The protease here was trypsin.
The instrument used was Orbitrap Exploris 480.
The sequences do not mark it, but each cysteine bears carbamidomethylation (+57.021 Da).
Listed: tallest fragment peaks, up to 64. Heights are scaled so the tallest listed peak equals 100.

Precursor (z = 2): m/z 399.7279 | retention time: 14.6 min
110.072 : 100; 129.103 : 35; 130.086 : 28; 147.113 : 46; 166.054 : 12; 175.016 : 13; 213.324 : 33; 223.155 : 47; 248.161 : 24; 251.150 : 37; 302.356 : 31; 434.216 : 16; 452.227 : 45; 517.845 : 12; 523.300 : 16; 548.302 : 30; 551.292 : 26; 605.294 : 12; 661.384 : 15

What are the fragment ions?
147.11 [y(1)] | 248.16 [y(2)] | 548.30 [y(5)] | 661.38 [y(6)] | 251.15 [b(2)] | 452.23 [b(4)] | 551.29 [b(5)] | 129.10 [y(1)-H2O] | 130.09 [y(1)-NH3] | 434.22 [b(4)-H2O] | 223.16 [a(2)] | 523.30 [a(5)] | 110.07 [immonium H]

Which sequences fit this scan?
- HLSNVTK	99%

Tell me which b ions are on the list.
b2, b4 and b5.

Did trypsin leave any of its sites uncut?
None.

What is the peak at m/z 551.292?
Ion: b(5). m/z: 551.292. Corresponds to the first 5 residues (HLSNV), charge 1+.

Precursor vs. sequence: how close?
We calculate m/z 399.7271, so the error is +2.1 ppm.